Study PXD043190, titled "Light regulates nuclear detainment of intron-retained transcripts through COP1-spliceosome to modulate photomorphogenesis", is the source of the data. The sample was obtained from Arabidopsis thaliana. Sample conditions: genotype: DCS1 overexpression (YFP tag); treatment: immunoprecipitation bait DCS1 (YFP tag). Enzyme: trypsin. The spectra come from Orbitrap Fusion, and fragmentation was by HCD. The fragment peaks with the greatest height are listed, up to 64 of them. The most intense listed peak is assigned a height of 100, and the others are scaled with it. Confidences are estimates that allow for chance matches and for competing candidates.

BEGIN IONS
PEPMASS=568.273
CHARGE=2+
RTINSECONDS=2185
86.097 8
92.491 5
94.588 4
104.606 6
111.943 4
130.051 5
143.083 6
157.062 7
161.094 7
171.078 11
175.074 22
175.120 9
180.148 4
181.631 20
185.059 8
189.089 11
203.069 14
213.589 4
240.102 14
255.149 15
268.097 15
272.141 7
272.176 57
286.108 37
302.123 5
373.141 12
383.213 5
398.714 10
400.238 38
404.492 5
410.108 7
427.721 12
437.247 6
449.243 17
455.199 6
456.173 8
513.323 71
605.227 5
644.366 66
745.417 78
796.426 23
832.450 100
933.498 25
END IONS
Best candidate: DSTSTMLQPR
Conf.: very high
Modified residues: none; Calculated mass: 1134.5339 Da; Bonds covered: 8 of 9; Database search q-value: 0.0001; Source protein: ATP synthase subunit beta, chloroplastic (atpB, P19366); Residues: 369-378; Organism: Arabidopsis thaliana; Observed mass: 1134.531 Da
Marked peaks:
175.120 → y1
272.176 → y2
400.238 → y3
513.323 → y4
644.366 → y5
745.417 → y6
832.450 → y7
933.498 → y8
203.069 → b2
255.149 → y2-NH3
383.213 → y3-NH3
185.059 → b2-H2O
286.108 → b3-H2O
373.141 → b4-H2O
175.074 → a2
161.094 → ST-CO internal
171.078 → ST-H2O internal
189.089 → ST internal
86.097 → imm. L/I